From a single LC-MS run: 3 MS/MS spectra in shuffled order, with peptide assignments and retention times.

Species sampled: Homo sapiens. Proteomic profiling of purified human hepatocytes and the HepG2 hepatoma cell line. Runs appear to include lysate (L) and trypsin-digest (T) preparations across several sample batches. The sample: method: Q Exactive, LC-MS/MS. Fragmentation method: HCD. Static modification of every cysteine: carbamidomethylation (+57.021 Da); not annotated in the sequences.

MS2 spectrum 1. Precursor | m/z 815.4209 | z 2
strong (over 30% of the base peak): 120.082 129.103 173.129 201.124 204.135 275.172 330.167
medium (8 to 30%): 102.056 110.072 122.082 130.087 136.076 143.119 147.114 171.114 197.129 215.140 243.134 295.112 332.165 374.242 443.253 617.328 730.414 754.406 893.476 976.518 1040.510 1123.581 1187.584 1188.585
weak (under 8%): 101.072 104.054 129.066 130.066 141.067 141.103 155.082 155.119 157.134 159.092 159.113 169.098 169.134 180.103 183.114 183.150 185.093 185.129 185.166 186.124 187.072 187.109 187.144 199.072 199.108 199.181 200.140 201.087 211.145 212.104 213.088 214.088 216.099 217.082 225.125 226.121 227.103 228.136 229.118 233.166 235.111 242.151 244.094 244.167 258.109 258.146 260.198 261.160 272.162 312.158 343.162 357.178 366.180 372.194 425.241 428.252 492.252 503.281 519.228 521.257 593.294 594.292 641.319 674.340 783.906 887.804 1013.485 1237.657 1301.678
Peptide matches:
1. SLELFM(+15.99)YLNEVAGK, 0.99
Assignments:
173.129 a2
201.124 b2
330.167 b3
120.082 immonium F
275.172 y3
204.135 y2
129.103 y1-H2O
147.114 y1
893.476 y8
136.076 immonium Y
617.328 y6
130.087 y1-NH3
730.414 y7
243.134 internal-LE
1040.510 y9
215.140 internal-LE-CO
1188.585 y10 13C
102.056 immonium E
374.242 y4
1187.584 y10
1123.581 y10-CH4SO
171.114 internal-VA
143.119 internal-VA-CO
976.518 y9-CH4SO
443.253 b4
295.112 internal-FM(+15.99)
312.158 b3-H2O
233.166 internal-LF-CO
229.118 internal-EV
503.281 y5
101.072 internal-AG-CO
186.124 y2-H2O
228.136 internal-LN
244.094 internal-NE
225.125 internal-LE-H2O
104.054 immonium M
183.114 b2-H2O
261.160 internal-LF
425.241 b4-H2O
343.162 internal-NEV
594.292 y10++
216.099 internal-NE-CO
187.109 y2-NH3
258.146 y3-NH3
129.066 internal-AG
357.178 internal-LNE
200.140 internal-LN-CO
RT (min): 207.3

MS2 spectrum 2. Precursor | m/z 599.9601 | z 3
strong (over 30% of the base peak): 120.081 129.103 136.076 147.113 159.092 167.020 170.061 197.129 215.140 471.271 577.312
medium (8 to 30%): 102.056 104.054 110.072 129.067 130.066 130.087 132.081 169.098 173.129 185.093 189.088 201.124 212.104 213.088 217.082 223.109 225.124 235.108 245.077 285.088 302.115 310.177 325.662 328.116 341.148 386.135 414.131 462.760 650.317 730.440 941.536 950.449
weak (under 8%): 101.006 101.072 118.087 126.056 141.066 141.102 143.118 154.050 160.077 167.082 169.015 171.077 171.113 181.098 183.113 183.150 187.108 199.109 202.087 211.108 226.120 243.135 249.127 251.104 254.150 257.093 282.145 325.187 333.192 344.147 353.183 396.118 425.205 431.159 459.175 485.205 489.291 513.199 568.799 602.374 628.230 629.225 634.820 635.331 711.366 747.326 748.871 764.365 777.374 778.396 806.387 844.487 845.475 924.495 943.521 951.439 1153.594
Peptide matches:
1. WDEVDPDPNQLRWK, 0.99
Assignments:
471.271 y7++
159.092 immonium W
129.103 y1-H2O
147.113 y1
577.312 y9++
941.536 y7
130.087 y1-NH3
102.056 immonium E
302.115 b2
462.760 y7-NH3++
328.116 internal-DPD
730.440 y5
101.072 immonium Q
844.487 y6
489.291 y3
431.159 b3
333.192 y2
568.799 y9-NH3++
1153.594 y9
459.175 internal-DEVD
748.871 y12++
634.820 y10++
344.147 internal-DEV
602.374 y4
924.495 y7-NH3
806.387 y13++
RT (min): 117.7

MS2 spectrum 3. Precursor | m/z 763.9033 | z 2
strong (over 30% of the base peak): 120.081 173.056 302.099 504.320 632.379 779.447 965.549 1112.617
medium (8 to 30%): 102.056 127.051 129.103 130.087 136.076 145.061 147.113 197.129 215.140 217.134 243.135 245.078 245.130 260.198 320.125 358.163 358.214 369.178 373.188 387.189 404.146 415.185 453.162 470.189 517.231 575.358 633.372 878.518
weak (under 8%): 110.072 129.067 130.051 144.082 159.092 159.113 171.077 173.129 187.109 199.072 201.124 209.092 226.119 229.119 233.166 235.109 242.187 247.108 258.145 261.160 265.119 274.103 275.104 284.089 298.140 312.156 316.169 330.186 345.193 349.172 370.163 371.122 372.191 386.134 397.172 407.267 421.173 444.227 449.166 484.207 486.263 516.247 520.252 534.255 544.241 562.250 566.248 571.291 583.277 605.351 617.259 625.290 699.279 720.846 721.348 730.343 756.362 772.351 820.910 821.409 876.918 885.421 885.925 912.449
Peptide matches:
1. GDELFSVFGAPFLK, 0.99
Assignments:
504.320 y4
302.099 b3
779.447 y7
173.056 b2
965.549 y9
632.379 y6
120.081 immonium F
1112.617 y10
245.130 internal-PF
243.135 internal-EL
129.103 y1-H2O
260.198 y2
147.113 y1
102.056 immonium E
415.185 b4
358.214 internal-PFL
878.518 y8
130.087 y1-NH3
217.134 internal-PF-CO
575.358 y5
145.061 a2
245.078 internal-DE
387.189 a4
215.140 internal-EL-CO
358.163 internal-DEL
373.188 internal-FGAP
316.169 internal-APF
233.166 internal-LF-CO
284.089 b3-H2O
534.255 a5
159.113 internal-SV-CO
261.160 internal-LF
397.172 b4-H2O
562.250 b5
407.267 y3
242.187 y2-H2O
235.109 internal-FS
226.119 internal-GAP
730.343 b7-H2O
187.109 internal-SV
274.103 a3
544.241 b5-H2O
129.067 internal-GA
RT (min): 209.5